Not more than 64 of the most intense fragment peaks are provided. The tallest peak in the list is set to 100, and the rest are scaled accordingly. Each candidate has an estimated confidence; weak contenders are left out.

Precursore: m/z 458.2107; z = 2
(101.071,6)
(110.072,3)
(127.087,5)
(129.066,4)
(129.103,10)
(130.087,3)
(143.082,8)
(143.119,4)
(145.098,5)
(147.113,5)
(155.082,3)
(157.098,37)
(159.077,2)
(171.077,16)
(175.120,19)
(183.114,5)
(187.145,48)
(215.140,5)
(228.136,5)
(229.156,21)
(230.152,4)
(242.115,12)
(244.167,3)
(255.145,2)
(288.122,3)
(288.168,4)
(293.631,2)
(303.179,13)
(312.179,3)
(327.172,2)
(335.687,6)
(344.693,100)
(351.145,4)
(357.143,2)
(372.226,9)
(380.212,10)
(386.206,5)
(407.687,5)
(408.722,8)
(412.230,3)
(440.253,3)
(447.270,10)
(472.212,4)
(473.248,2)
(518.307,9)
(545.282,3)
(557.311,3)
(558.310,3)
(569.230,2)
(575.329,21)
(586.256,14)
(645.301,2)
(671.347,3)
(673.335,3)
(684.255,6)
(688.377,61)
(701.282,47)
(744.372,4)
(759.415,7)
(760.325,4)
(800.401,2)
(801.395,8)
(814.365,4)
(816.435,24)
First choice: TLN(deam)NC(cam)HR
Conf.: 99%
Lower-ranked matches: none found
PTMs: deamidation on N3 and carbamidomethylation on C5
Theoretical neutral mass: 914.4028 Da
From protein: Eosinophil cationic protein (RNASE3, P12724)
Location: 94-100
Stretches of unproven order: none
Fragment ions: 175.120 [y1], 312.179 [y2], 472.212 [y3], 586.256 [y4], 293.631 [y4^2+], 701.282 [y5], 351.145 [y5^2+], 814.365 [y6], 407.687 [y6^2+], 215.140 [b2], 569.230 [y4-NH3], 684.255 [y5-NH3], 187.145 [a2], 110.072 [immonium H]

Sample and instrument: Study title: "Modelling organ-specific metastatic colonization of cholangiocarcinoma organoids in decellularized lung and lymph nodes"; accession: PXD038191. Sample origin: Homo sapiens. Sample details: material: decellularized lung tissue. Proteins were digested with trypsin. The spectra come from Orbitrap Fusion Lumos, and fragmentation was by HCD.